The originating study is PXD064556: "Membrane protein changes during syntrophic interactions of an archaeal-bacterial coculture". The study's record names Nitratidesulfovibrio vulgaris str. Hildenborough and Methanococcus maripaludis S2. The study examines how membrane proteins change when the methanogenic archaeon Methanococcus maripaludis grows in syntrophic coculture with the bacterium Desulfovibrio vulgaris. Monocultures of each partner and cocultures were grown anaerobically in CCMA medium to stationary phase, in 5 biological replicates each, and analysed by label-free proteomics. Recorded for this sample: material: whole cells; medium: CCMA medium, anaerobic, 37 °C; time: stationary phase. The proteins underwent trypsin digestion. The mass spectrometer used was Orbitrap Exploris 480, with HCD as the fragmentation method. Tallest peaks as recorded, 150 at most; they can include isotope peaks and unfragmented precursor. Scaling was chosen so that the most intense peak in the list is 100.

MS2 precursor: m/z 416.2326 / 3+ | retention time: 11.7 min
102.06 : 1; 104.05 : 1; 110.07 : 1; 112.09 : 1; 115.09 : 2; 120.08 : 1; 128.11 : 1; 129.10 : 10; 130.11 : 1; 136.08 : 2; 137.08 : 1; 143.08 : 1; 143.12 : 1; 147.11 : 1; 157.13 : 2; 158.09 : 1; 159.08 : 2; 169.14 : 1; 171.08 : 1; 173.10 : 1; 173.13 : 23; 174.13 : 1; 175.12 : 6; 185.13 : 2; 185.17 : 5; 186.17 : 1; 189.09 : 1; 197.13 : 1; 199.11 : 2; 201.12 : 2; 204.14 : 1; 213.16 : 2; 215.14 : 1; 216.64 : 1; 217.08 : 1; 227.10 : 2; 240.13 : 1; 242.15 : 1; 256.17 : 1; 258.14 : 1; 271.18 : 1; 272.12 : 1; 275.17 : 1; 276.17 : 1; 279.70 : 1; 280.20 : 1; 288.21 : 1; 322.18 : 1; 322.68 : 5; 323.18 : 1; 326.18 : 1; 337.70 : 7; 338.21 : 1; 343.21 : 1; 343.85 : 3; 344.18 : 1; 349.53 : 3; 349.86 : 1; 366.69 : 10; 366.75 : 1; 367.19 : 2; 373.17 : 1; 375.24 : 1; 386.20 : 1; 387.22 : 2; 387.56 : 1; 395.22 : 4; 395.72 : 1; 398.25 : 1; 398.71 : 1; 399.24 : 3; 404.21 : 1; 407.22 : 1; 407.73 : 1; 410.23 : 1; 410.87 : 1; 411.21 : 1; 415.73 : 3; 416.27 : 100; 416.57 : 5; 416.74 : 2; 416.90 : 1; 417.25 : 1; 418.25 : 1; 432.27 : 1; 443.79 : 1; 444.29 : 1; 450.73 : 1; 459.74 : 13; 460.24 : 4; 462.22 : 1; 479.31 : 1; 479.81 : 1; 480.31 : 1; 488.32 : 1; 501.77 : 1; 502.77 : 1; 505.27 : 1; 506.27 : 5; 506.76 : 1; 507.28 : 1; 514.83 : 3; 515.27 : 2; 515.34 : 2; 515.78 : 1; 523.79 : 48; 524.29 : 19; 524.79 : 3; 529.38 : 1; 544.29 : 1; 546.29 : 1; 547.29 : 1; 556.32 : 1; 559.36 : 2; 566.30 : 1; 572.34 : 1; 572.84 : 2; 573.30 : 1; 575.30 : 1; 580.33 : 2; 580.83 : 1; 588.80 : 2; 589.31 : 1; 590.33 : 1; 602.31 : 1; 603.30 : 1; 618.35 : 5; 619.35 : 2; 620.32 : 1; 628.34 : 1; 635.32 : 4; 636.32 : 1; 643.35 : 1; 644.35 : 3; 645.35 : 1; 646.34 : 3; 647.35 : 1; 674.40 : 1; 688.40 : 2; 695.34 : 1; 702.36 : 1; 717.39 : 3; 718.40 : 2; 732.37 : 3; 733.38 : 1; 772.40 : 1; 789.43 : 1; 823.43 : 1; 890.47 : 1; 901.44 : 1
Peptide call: SIKEDIERTR
Match probability: 0.99
Molecular formula: C51H91N17O19
Calculated monoisotopic mass: 1245.6677 Da
Error: +6.6 ppm
Bonds covered: 8 of 9
Protein match: Chaperone protein ClpB (clpB, Q72AW6)
Organism: Nitratidesulfovibrio vulgaris
Measured neutral mass: 1245.676 Da
Residues whose order the peaks leave open: I6-E7
Explained peaks:
imm. E	102.06
imm. R-NH3	112.09
y_1-NH3	158.09
a_2	173.13
a_2 isotope	174.13
y_1	175.12
b_2	201.12
y_3^2	216.64
int KE-H2O	240.13
int KE	258.14
y_2	276.17
y_5^2	337.70
y_5^2 isotope	338.21
y_8^3	349.53
y_8^3 isotope	349.86
int KED	373.17
y_9^3	387.22
y_6^2	395.22
y_6^2 isotope	395.72
int IER	399.24
precursor-H2O^3	410.23
y_3	432.27
y_7-H2O^2	450.73
y_7^2	459.74
y_7^2 isotope	460.24
y_8-NH3^2	515.27
y_8^2	523.79
y_8^2 isotope	524.29
y_8^2 2nd isotope	524.79
y_4-NH3	544.29
b_5	573.30
y_9^2	580.33
y_9^2 isotope	580.83
y_5	674.40
y_6-NH3	772.40
y_7-NH3	901.44